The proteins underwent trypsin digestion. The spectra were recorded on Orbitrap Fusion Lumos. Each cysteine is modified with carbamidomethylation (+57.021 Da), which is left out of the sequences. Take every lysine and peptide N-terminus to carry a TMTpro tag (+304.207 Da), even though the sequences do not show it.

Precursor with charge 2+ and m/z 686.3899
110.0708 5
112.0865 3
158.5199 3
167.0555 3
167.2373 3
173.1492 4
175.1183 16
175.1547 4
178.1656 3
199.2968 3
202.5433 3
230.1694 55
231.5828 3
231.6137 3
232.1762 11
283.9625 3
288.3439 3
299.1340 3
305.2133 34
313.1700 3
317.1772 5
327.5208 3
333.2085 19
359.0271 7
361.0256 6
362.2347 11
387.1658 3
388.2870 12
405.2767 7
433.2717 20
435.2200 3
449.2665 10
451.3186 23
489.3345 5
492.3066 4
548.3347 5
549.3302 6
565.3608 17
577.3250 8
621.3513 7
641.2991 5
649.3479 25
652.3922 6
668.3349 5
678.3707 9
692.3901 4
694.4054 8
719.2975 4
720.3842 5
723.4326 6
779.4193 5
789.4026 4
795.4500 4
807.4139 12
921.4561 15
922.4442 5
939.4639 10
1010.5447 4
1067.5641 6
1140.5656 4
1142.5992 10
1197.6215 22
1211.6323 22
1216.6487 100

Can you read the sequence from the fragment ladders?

The neutral mass is 1370.765 Da for the 2+ precursor at m/z 686.3899.

We read the y series from the C-terminus, starting from water plus a proton (19.018):
y1 451.3186: +432.3008 = K(+304.21)
y2 565.3608: +114.0422 = N
y3 694.4054: +129.0446 = E
y4 795.4500: +101.0446 = T
y6 1010.5447: +215.0947 = a gap that could be N + T, or Q + S
Remaining mass between the last y ion and MH+: 361.23 = G with the terminal +304.21

Reading from the N-terminal end, the b series starts at a proton (1.007):
b1 362.2347: +361.2274 = G with the terminal +304.21
b2 449.2665: +87.0318 = S
b3 577.3250: +128.0585 = Q
b4 678.3707: +101.0457 = T
b5 807.4139: +129.0432 = E
b6 921.4561: +114.0422 = N
Gap between the last b ion and the whole peptide (MH+, less water): 432.31 = K(+304.21)

Record: peptide GSQTENK, matched; mass 1370.765 Da, calculated.

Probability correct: 99%
Fragment matches:
305.2133 → whole tag
451.3186 → y1
565.3608 → y2
921.4561 → b6
807.4139 → b5
362.2347 → b1
449.2665 → b2
678.3707 → b4
577.3250 → b3
694.4054 → y3
549.3302 → a3
779.4193 → a5
548.3347 → y2-17
795.4500 → y4
789.4026 → b5-18
1010.5447 → y6